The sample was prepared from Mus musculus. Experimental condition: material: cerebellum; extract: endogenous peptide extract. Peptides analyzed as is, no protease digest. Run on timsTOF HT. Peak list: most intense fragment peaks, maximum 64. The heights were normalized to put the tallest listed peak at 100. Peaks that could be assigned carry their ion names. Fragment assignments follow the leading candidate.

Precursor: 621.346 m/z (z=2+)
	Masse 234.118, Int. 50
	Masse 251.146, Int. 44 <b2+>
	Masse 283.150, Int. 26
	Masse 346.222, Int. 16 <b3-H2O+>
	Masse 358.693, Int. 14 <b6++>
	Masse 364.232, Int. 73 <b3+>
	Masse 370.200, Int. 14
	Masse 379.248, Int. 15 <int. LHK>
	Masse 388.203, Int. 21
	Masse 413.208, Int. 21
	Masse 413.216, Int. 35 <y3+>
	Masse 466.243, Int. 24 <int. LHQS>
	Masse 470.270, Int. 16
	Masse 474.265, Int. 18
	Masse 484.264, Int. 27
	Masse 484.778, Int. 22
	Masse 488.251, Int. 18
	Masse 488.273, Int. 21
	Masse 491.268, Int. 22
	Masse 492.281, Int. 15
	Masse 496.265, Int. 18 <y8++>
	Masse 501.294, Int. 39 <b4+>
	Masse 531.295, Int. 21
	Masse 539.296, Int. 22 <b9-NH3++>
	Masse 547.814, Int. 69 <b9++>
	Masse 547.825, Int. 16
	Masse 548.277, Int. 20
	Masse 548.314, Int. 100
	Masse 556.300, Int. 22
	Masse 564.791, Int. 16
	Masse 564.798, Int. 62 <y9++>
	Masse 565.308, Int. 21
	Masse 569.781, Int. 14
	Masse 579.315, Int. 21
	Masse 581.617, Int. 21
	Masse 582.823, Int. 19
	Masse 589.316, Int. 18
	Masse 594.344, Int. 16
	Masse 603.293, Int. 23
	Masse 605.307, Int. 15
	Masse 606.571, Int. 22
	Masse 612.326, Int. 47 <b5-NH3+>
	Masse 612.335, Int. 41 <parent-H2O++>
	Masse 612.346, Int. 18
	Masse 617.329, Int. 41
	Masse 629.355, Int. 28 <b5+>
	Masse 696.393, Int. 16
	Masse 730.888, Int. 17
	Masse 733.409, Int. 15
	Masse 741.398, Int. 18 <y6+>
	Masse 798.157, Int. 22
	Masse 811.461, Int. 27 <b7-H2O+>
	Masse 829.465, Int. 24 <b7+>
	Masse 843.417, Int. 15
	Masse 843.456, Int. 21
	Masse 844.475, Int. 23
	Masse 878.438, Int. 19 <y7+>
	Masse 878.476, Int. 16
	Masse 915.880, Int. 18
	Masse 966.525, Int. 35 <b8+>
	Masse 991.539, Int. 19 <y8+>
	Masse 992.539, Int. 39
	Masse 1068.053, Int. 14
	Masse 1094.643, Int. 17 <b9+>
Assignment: LHLHQSLHKE (confidence 99%)
PTMs: none | Elemental formula: C55H88N18O15 | Calculated monoisotopic mass: 1240.6677 Da | Matched intensity: 43% | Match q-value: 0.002 | Protein: Axin interactor, dorsalization-associated protein (Aida, Q8C4Q6) | Protein positions: 296-305 | Taxon: Mus musculus | Neutral mass: 1240.677 Da | Residues whose order the peaks leave open: none